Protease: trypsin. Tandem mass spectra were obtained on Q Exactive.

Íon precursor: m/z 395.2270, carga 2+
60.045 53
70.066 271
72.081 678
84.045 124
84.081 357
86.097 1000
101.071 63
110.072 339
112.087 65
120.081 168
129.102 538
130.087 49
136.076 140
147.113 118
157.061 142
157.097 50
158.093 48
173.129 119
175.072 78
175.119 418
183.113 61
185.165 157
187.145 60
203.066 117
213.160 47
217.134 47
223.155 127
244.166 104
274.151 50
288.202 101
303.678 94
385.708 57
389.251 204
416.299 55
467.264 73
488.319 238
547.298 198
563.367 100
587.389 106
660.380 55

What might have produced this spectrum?
SDVVTLR
How sure: 0.98

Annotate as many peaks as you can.
60.045 = a1, 72.081 = imm. V, 86.097 = imm. L/I, 112.087 = imm. R-17, 158.093 = y1-17, 175.072 = a2, 175.119 = y1, 203.066 = b2, 288.202 = y2, 389.251 = y3, 488.319 = y4, 587.389 = y5

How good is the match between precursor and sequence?
The calculated value is m/z 395.2269, and the resulting error is +0.3 ppm.

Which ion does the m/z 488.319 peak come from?
Peak m/z 488.319 -> y4: the last 4 residues (VTLR), charge 1+.

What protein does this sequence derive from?
K Homology domain-containing protein (DPMN_129122, A0A9D4H8G3), residues 473 to 479.

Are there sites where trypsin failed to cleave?
No missed sites.